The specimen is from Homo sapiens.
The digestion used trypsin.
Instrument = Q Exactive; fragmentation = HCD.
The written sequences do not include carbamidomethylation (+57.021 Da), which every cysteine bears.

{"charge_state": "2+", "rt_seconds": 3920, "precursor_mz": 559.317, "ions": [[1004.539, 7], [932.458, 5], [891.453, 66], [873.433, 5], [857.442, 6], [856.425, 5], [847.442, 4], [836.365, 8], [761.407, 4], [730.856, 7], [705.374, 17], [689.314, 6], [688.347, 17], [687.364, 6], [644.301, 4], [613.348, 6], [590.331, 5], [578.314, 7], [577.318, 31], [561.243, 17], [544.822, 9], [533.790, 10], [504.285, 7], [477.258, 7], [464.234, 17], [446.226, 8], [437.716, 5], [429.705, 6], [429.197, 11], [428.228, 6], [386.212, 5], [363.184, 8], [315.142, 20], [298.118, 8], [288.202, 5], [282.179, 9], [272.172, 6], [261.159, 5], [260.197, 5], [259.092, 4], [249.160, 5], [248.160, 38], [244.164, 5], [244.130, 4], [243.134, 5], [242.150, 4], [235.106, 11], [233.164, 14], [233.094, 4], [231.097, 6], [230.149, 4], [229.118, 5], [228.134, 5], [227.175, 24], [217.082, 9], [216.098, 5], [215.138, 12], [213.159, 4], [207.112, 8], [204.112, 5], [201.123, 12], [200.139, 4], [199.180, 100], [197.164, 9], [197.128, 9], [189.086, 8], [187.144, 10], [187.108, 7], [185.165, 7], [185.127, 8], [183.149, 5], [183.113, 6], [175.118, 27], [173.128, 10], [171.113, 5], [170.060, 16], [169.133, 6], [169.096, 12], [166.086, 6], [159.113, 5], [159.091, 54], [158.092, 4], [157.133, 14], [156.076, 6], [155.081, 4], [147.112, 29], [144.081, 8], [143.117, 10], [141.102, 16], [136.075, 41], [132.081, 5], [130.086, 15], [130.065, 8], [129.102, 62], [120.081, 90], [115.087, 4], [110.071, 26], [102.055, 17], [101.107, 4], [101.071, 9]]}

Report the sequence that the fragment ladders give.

Precursor m/z 559.317 at 2+ works out to 1116.619 Da neutral mass.

In the y series, reading runs from the C-terminus and begins at water plus a proton (19.018):
y1 147.112: +128.094 = K
y2 248.160: +101.048 = T
y3 363.184: +115.024 = D
y4 464.234: +101.050 = T
y5 577.318: +113.084 = L/I
y6 705.374: +128.056 = Q
y7 891.453: +186.079 = W
y8 1004.539: +113.086 = L/I
From the end of the y ladder to the whole peptide (MH+): 113.09 = L/I

matched_peptide = LIWQLTDTK; calculated_mass = 1116.618 Da. The masses do not tell L from I, so that choice is not read from the ladders.

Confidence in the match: firm
Ions assigned: 147.112 [y1] | 248.160 [y2] | 363.184 [y3] | 464.234 [y4] | 577.318 [y5] | 705.374 [y6] | 891.453 [y7] | 446.226 [y7++] | 1004.539 [y8] | 227.175 [b2] | 129.102 [y1-H2O] | 130.086 [y1-NH3] | 230.149 [y2-H2O] | 687.364 [y6-H2O] | 688.347 [y6-NH3] | 437.716 [y7-NH3++] | 199.180 [a2] | 428.228 [internal IWQ] | 101.071 [Q immonium] | 101.107 [K immonium] | 159.091 [W immonium]